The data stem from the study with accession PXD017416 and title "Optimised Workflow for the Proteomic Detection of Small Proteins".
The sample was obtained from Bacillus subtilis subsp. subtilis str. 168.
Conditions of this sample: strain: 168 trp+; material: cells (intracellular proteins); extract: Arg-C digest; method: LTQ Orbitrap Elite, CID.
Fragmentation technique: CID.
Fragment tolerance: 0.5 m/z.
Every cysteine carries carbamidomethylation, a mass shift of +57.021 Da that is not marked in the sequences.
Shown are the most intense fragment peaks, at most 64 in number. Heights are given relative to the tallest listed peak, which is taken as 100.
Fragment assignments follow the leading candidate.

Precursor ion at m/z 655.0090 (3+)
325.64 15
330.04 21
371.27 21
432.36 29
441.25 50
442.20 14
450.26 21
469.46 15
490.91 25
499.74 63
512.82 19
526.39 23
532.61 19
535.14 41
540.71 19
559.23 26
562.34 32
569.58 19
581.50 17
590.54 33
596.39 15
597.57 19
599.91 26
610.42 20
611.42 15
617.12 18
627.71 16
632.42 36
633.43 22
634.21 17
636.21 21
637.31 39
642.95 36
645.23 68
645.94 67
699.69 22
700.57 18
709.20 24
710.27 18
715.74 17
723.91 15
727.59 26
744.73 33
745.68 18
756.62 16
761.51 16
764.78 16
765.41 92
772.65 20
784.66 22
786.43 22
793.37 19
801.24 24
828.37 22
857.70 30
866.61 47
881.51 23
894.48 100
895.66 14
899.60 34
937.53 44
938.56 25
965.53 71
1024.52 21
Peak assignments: y7 = 765.41 | y8 +E = 894.48 | y9 +A = 965.53 | b7 = 727.59 | b9 +TA = 899.60 | b9++ = 450.26 | b10++ +V = 499.74 | b12++ +AE = 599.91 | b15++ +DPT = 756.62 | b17++ +GY = 866.61 | b6-H2O = 596.39 | b10-H2O++ = 490.91 | b11-H2O++ = 526.39 | b17-H2O++ = 857.70 | y8 iso1 = 895.66
Proposed sequence: EAKATILTAVAEDPTGYGR [confident, 99%]
PTMs: none; Formula: C85H139N23O30; Calculated monoisotopic mass: 1962.0058 Da; Backbone bonds with an ion: 7 of 18; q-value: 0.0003; Neutral mass: 1962.005 Da; Residues the ladder does not order: E1-L7, T8-A9, D13-T15, G16-Y17, G18-R19